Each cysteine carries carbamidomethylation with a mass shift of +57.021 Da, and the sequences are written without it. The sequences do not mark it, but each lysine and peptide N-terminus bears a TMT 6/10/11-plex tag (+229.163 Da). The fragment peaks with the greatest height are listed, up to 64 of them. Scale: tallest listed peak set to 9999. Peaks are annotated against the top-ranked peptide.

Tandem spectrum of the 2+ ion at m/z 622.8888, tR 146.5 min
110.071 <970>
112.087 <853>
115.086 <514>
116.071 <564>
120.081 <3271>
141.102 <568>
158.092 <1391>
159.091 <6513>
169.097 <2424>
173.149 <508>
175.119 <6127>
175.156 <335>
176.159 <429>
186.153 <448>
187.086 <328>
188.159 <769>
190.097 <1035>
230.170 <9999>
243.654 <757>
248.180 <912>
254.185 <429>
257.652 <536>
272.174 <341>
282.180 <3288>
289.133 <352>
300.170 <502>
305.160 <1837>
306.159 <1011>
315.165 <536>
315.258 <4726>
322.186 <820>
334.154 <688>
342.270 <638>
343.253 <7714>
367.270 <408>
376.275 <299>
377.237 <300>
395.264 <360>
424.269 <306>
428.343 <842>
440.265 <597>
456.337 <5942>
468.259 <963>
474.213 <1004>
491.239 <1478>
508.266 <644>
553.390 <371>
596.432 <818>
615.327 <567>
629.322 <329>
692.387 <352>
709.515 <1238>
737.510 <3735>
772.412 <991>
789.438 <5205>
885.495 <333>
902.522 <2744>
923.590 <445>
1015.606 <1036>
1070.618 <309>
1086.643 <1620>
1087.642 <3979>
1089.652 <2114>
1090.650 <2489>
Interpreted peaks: y1 +R at 175.119, y2 +F at 322.186, y3 +W at 508.266, y5 +AI at 692.387, y6 +P at 789.438, y7 +I at 902.522, b1 +I at 343.253, b2 +I at 456.337, b3 +P at 553.390, b5 +AI at 737.510, b6 +W at 923.590, y1-NH3 at 158.092, y2-NH3 at 305.160, y3-NH3 at 491.239, y6-NH3 at 772.412, y7-NH3 at 885.495, a1 at 315.258, a2 at 428.343, a5 at 709.515, internal-PA-CO at 141.102, internal-PA at 169.097, internal-IW-CO at 272.174, internal-IPA at 282.180, internal-IW at 300.170, internal-WF-CO at 306.159, internal-WF at 334.154, internal-IPAI at 395.264, internal-PAIW at 468.259, internal-PAIWF at 615.327, imm. R-NH3 at 112.087, imm. F at 120.081, imm. W at 159.091, whole tag at 230.170
Sequences that fit:
#1 IIPAIWFR (prob. 0.99)
Error: -1.1 ppm | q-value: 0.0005 | Protein match: Endoplasmic reticulum-Golgi intermediate compartment protein 1 (Ergic1, Q9DC16) | Position in protein: 225-232 | Species: Mus musculus | Observed mass: 1243.763 Da | Order not shown by the fragments: A4-I5

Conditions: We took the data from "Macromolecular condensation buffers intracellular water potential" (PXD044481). Sample: Mus musculus. Recorded for this sample: material: primary lung fibroblasts; tmt channels: control, hypoosmotic, hyperosmotic, low temperature, high temperature (duplicates) mixed in one run. Protein digestion was performed with trypsin. Fragmentation: HCD; instrument: Q Exactive.